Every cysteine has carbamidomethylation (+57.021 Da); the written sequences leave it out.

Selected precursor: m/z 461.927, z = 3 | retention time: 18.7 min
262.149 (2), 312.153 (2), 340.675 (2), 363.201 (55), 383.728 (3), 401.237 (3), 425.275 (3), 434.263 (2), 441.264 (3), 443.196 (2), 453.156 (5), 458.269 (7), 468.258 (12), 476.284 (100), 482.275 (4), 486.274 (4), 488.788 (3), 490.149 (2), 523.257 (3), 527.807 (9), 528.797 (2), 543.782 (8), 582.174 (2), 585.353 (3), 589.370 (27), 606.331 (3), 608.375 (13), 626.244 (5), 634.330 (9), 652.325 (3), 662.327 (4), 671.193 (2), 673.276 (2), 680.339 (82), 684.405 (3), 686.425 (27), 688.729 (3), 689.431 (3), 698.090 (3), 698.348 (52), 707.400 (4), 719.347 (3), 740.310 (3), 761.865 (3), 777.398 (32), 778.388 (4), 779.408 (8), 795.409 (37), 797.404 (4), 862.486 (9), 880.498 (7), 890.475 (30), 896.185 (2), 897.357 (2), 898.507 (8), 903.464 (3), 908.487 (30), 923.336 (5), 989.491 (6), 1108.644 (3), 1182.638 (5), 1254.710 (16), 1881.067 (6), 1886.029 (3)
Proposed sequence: ESLRPDPLITSR
Confidence: 99%
PTMs: none
Explained intensity: 77%
Bonds covered: 9 of 11
Neutral mass: 1382.759 Da
Peak assignments:
m/z 476.284: y(4)
m/z 680.339: b(6)-18
m/z 363.201: y(3)
m/z 698.348: b(6)
m/z 795.409: b(7)
m/z 777.398: b(7)-18
m/z 890.475: b(8)-18
m/z 908.487: b(8)
m/z 686.425: y(6)
m/z 589.370: y(5)
m/z 1254.710: y(11)
m/z 468.258: b(4)-18
m/z 527.807: y(9)^2
m/z 898.507: y(8)
m/z 458.269: y(4)-18
m/z 880.498: y(8)-18
m/z 486.274: b(4)
m/z 482.275: LRPD internal
m/z 778.388: b(7)-17
m/z 425.275: PLIT internal
m/z 401.237: y(7)^2
m/z 262.149: y(2)
m/z 340.675: b(6)-18^2
m/z 312.153: b(3)-18

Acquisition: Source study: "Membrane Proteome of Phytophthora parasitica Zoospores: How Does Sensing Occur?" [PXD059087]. The sample under study is from Phytophthora nicotianae. Experimental condition: material: zoospore flagella membrane fraction; time: zoospore stage; medium: V8 liquid medium, then 2% water agar for 7 days, zoospores released in water; extract: membrane-enriched (Mem-PER), SDS-PAGE gel band in-gel tryptic digest. Proteolytic enzyme: trypsin. The peptides were measured on timsTOF Pro.